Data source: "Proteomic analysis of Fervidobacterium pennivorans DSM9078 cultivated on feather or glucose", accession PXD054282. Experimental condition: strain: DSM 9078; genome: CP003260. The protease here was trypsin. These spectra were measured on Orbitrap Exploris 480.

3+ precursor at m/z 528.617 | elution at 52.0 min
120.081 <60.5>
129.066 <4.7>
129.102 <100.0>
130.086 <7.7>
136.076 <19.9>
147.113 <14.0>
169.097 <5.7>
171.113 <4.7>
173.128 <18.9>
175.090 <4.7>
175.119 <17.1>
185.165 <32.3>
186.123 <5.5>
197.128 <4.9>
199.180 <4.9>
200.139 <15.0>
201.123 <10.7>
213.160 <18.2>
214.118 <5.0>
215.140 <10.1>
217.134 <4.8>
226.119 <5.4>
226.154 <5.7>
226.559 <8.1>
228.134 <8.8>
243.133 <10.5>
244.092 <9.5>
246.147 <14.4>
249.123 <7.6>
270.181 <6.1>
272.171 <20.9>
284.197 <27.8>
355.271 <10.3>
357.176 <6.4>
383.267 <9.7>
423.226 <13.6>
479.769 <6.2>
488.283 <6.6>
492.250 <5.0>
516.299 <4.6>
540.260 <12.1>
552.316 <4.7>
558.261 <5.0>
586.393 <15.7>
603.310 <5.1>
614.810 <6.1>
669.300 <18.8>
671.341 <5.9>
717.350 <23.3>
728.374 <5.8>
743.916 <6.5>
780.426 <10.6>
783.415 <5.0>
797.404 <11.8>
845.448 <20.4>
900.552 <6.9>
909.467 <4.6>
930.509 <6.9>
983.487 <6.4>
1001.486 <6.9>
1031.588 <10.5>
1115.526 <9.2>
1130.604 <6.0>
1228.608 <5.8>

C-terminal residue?
Arginine, R.

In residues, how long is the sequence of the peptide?
A total of 13 residues.

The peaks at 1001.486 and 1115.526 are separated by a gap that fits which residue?
Peak-to-peak difference 114.040; matches asparagine (N), residue mass 114.043.

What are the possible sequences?
KNILNGFKEYMAR
Conf.: confident, 99%

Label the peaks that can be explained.
175.119 [y1], 540.260 [y4], 669.300 [y5], 797.404 [y6], 1001.486 [y8], 1115.526 [y9], 1228.608 [y10], 614.810 [y10^2+], 728.374 [y12^2+], 226.119 [b2-NH3], 226.154 [b4-H2O^2+], 120.081 [imm F], 136.076 [imm Y]

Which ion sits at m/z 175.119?
The peak at m/z 175.119 comes from y1, that is, the last residue (R), charge 1+.

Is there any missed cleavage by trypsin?
The count is 2, after K1 and K8.

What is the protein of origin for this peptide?
Glycoside hydrolase (Ferpe_1204, H9UCP9), residues 122 to 134.

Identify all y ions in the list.
y1, y4, y5, y6, y8, y9, y10 and y12.